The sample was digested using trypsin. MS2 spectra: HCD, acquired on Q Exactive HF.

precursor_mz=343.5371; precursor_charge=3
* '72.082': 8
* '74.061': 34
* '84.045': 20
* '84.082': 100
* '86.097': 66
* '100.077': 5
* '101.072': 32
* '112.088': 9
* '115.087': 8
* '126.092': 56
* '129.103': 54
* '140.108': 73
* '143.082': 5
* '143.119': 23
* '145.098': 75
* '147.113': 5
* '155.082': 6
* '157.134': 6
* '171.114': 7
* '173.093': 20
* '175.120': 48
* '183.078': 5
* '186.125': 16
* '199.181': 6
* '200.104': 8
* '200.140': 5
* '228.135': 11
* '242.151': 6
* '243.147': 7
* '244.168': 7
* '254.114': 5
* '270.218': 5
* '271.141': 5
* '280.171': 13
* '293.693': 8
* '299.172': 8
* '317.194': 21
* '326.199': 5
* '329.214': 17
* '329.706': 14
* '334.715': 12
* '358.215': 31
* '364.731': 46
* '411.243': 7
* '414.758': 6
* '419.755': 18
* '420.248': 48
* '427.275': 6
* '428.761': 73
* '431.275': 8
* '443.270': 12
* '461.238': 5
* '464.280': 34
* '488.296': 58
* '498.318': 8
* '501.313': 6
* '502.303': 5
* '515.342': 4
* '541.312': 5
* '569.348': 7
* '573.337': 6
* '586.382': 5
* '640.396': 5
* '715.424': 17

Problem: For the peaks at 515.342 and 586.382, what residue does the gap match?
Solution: Taking the difference yields 71.040, in agreement with alanine (A), residue mass 71.037.

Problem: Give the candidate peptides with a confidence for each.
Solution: TAQAAAALRR, 0.99

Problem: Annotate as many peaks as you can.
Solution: y1 +R (175.120), y4 +ALR (515.342), y5 +A (586.382), y5^2 (293.693), y6^2 +A (329.214), y7^2 +A (364.731), y8^2 +Q (428.761), y9^2 +A (464.280), b2 +TA (173.093), y3-NH3 (427.275), y4-NH3 (498.318), y5-NH3 (569.348), y6-NH3 (640.396), y8-NH3^2 (420.248), b2-H2O (155.082), a1 (74.061), a2 (145.098), AA-CO internal (115.087), AA internal (143.082), AQ internal (200.104), AQA internal (271.141), Q-NH3 immonium (84.045), L/I immonium (86.097), Q immonium (101.072), R-NH3 immonium (112.088)

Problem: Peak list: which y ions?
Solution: y1, y4, y5, y6, y7, y8 and y9.